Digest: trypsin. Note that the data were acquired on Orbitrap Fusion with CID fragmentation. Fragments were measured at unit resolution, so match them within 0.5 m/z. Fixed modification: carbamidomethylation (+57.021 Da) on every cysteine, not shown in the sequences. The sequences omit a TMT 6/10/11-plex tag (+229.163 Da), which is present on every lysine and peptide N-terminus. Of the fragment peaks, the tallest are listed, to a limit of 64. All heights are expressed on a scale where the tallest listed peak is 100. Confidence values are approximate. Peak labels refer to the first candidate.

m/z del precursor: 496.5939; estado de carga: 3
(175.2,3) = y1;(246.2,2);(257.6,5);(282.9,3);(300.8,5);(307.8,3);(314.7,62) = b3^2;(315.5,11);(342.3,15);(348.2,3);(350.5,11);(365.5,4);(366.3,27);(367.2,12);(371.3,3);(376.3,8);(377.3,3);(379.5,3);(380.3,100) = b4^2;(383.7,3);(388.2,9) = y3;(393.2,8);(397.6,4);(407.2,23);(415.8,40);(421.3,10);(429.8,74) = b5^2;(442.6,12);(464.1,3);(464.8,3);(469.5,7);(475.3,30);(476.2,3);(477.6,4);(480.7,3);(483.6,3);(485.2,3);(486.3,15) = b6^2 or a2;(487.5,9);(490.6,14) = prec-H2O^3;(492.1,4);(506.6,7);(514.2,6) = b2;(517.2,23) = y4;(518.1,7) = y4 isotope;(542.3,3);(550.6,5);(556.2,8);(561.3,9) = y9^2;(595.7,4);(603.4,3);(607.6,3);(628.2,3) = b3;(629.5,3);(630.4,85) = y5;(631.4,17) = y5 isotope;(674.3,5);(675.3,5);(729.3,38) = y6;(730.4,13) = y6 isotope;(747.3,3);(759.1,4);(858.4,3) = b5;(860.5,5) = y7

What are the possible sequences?
HM(ox)NMVLENVR [99%]

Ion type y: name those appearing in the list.
y1, y3, y4, y5, y6, y7 and y9.

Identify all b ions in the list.
b2, b3, b4 and b5.